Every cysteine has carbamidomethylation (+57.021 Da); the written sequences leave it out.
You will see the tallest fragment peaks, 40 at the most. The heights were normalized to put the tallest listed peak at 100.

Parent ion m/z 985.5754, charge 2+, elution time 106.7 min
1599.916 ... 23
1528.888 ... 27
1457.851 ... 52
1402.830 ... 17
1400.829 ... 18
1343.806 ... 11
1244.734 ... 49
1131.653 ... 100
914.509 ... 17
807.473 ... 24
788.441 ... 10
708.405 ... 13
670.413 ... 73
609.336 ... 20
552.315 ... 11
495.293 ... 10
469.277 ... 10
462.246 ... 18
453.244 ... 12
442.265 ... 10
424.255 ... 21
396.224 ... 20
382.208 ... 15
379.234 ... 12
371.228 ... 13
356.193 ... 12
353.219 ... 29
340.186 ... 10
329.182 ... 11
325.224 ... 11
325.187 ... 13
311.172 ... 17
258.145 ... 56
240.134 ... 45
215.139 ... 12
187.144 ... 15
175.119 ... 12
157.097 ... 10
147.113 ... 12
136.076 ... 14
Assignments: 147.113 = y1, 670.413 = y6, 807.473 = y7, 1131.653 = y10, 1244.734 = y11, 1343.806 = y12, 1400.829 = y13, 1457.851 = y14, 1528.888 = y15, 1599.916 = y16, 157.097 = b2, 258.145 = b3, 371.228 = b4, 442.265 = b5, 240.134 = b3-H2O, 353.219 = b4-H2O, 424.255 = b5-H2O, 495.293 = b6-H2O, 552.315 = b7-H2O, 609.336 = b8-H2O, 708.405 = b9-H2O, 187.144 = int(TI-CO), 215.139 = int(TI), 325.187 = int(LPN), 340.186 = int(PEL), 462.246 = int(PNIH)
Candidate peptides:
#1 GVTIAAGGVLPNIHPELLAK: firm, 99%
Modifications: none
Monoisotopic mass: 1969.1360 Da
Mass error: +0.1 ppm
Bond coverage: 12 of 19
Species: Dicentrarchus labrax
Order taken from the database: G1-V2, P11-I13, P15-A19

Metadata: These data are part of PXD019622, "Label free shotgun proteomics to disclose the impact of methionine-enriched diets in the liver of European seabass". The sample originates from Dicentrarchus labrax. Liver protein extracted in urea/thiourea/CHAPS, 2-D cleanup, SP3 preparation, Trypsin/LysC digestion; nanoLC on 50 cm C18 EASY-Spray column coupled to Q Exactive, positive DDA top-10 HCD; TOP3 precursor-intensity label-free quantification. Experimental condition: material: liver; time: 85 days of feeding. Protein digestion was performed with trypsin. Data were collected on Q Exactive.